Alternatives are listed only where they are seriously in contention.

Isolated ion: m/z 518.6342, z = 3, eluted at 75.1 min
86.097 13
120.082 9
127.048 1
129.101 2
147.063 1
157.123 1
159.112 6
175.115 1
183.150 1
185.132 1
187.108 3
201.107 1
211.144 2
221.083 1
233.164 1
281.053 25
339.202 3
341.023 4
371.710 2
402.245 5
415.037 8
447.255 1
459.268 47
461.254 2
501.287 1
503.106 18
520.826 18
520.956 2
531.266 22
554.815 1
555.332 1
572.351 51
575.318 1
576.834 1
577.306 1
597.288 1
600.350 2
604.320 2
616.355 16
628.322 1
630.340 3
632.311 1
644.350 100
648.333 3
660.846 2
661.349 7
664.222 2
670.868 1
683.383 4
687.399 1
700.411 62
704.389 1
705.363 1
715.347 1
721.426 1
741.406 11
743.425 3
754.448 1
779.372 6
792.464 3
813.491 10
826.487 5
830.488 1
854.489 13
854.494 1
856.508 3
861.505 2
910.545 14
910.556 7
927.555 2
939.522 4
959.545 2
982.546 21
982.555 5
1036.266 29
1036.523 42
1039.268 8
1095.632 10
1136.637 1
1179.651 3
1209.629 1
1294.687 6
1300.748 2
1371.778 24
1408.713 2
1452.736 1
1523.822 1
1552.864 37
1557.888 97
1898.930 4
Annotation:
m/z 644.35: b5
m/z 700.41: y7
m/z 572.35: y6
m/z 459.27: y5
m/z 531.27: b4
m/z 982.55: b8
m/z 616.36: a5
m/z 910.55: y9
m/z 86.10: imm. L/I
m/z 854.49: b7
m/z 741.41: b6
m/z 1095.63: b9
m/z 813.49: y8
m/z 826.49: a7
m/z 402.25: y4
m/z 683.38: y7-NH3
m/z 339.20: PIQ internal
m/z 211.14: LP internal
m/z 183.15: LP-CO internal
m/z 576.83: b10^2
Best hit: RYPNLPIQIGGGIR - very strong, 99%
Formula: C70H116N22O18; Error: -1.9 ppm; Cleavages seen: 7 of 13; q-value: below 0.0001; Precursor neutral mass: 1552.881 Da; Order not shown by the fragments: R1-N4, G11-R14

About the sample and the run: The origin of the sample is Pseudomonas fluorescens. Experimental condition: material: cells; medium: BHI broth; time: 24 h growth; extract: whole-cell lysate, tryptic digest. Proteins were proteolysed with trypsin. Which instrument? TripleTOF 6600.